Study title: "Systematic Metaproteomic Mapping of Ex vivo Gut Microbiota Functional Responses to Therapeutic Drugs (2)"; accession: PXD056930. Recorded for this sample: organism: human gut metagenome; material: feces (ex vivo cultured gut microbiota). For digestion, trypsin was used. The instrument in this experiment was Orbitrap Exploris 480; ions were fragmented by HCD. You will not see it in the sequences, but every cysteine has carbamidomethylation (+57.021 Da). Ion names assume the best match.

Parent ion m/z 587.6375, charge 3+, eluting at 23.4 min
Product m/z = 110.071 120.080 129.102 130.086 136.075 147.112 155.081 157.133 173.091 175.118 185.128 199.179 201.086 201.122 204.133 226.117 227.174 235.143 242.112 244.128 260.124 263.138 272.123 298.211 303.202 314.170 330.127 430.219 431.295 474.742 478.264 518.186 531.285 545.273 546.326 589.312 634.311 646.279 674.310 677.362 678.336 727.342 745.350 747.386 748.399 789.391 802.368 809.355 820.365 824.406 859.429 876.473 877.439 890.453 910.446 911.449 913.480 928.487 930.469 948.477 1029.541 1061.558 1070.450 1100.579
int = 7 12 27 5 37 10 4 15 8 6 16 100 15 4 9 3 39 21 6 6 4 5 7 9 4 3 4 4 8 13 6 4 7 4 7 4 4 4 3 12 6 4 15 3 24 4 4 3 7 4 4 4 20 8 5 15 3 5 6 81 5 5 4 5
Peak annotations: 129.102 = y1-H2O, 185.128 = b2, 157.133 = a2, 120.080 = immonium F, 147.112 = y1, 110.071 = immonium H, 478.264 = y4, 130.086 = y1-NH3, 1029.541 = y9, 928.487 = y8, 1100.579 = y10, 824.406 = y15 2+, 314.170 = b3
Assignment: IAEEAFATGKQHPSFK
Probability: 90%
Modified residues: none
Precursor mass error: +0.8 ppm
Measured neutral mass: 1759.891 Da
Another precursor seems to contribute: LIAEAMDKVGK, 2+, precursor 587.83. Ions: 204.133 = y2, 227.174 = b2, 298.211 = b3, 303.202 = y3, 431.295 = y4, 546.326 = y5, 677.362 = y6, 748.399 = y7, 877.439 = y8, 948.477 = y9, 1061.558 = y10